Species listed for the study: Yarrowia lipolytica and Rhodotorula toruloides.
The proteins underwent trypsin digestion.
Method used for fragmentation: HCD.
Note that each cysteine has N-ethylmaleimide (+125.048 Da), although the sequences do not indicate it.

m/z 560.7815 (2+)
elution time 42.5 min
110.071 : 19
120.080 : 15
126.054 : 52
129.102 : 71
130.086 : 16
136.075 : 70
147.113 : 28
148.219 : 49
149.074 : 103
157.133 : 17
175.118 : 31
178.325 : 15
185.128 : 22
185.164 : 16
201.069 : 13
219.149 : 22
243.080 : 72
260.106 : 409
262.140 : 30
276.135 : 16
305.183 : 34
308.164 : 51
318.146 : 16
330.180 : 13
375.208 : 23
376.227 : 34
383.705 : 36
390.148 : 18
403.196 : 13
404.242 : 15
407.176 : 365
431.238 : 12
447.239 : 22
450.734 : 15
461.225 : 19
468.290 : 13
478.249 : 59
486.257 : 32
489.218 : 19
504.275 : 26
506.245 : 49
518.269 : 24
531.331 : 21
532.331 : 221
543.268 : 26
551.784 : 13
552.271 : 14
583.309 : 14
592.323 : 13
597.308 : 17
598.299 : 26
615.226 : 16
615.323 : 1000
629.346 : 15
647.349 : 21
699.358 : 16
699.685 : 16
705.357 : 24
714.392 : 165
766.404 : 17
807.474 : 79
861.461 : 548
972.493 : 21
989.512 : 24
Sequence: MQFVPSGAGAR
Match confidence: very high, 99%
Modifications: none
Share of listed intensity explained: 69%
Bonds covered: 7 of 10
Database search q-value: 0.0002
Measured neutral mass: 1119.548 Da
Residues the ladder does not order: G7-A10
Fragment assignments:
110.071 : 19 <unknown>
120.080 : 15 <immonium F>
126.054 : 52 <unknown>
129.102 : 71 <unknown>
130.086 : 16 <unknown>
136.075 : 70 <unknown>
147.113 : 28 <unknown>
148.219 : 49 <unknown>
149.074 : 103 <unknown>
157.133 : 17 <unknown>
175.118 : 31 <y1>
178.325 : 15 <unknown>
185.128 : 22 <unknown>
185.164 : 16 <unknown>
201.069 : 13 <unknown>
219.149 : 22 <unknown>
243.080 : 72 <b2-NH3>
260.106 : 409 <b2>
262.140 : 30 <unknown>
276.135 : 16 <int. QF>
305.183 : 34 <unknown>
308.164 : 51 <y7++>
318.146 : 16 <unknown>
330.180 : 13 <unknown>
375.208 : 23 <unknown>
376.227 : 34 <unknown>
383.705 : 36 <unknown>
390.148 : 18 <b3-NH3>
403.196 : 13 <unknown>
404.242 : 15 <unknown>
407.176 : 365 <b3>
431.238 : 12 <y5>
447.239 : 22 <unknown>
450.734 : 15 <unknown>
461.225 : 19 <unknown>
468.290 : 13 <unknown>
478.249 : 59 <a4>
486.257 : 32 <y10-H2O++>
489.218 : 19 <b4-NH3>
504.275 : 26 <unknown>
506.245 : 49 <b4>
518.269 : 24 <y6>
531.331 : 21 <unknown>
532.331 : 221 <unknown>
543.268 : 26 <unknown>
551.784 : 13 <unknown>
552.271 : 14 <precursor-NH3++>
583.309 : 14 <unknown>
592.323 : 13 <unknown>
597.308 : 17 <y7-H2O>
598.299 : 26 <y7-NH3>
615.226 : 16 <unknown>
615.323 : 1000 <y7>
629.346 : 15 <unknown>
647.349 : 21 <unknown>
699.358 : 16 <unknown>
699.685 : 16 <unknown>
705.357 : 24 <unknown>
714.392 : 165 <y8>
766.404 : 17 <unknown>
807.474 : 79 <unknown>
861.461 : 548 <y9>
972.493 : 21 <y10-NH3>
989.512 : 24 <y10>